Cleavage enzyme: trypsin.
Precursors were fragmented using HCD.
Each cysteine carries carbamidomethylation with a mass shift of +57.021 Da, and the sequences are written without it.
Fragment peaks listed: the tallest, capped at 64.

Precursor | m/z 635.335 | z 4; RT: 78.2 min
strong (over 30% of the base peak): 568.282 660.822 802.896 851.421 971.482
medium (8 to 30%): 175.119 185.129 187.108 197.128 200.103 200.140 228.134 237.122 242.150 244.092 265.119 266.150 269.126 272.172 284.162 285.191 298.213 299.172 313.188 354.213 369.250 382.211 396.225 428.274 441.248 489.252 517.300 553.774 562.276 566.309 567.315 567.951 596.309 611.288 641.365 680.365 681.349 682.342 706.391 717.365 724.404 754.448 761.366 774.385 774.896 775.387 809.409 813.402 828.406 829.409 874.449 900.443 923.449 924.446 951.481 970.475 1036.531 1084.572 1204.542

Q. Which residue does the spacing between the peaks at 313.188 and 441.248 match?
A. A gap of 128.060 fits glutamine (Q), residue mass 128.059.

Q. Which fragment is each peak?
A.
- y_1 +R, 175.12
- y_2 +P, 272.17
- y_3 +R, 428.27
- y_7++, 489.25
- y_8++ +E, 553.77
- y_9++ +D, 611.29
- y_10++ +V, 660.82
- y_11++ +L, 717.37
- y_12++ +N, 774.39
- y_13++ +G, 802.90
- y_14++ +P, 851.42
- y_14+++, 567.95
- y_16++ +SI, 951.48
- b_3 +AAG, 200.10
- b_4 +L, 313.19
- b_5 +Q, 441.25
- b_8 +PVS, 724.40
- y_6-NH3, 813.40
- y_9-NH3, 1204.54
- b_8-H2O, 706.39
- a_4, 285.19
- VS internal, 187.11
- PV internal, 197.13
- NL-CO internal, 200.14
- NL internal, 228.13
- LQ internal, 242.15
- PVS-H2O internal, 266.15
- PGN internal, 269.13
- PVS internal, 284.16
- GLQ internal, 299.17
- IPGN internal, 382.21
- GLQP internal, 396.23
- PGNLVD internal, 596.31
- y_14+++ isotope, 568.28

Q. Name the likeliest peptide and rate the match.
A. AAGLQPVSIPGNLVDEFWTDRPR [99%]

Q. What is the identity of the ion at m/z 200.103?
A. The signal at m/z 200.103 corresponds to b_3, namely the first 3 residues (AAG), charge 1+.

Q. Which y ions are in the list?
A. y1, y2, y3, y7, y8, y9, y10, y11, y12, y13, y14 and y16.

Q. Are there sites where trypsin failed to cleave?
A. Zero missed sites.

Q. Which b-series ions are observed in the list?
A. b3, b4, b5 and b8.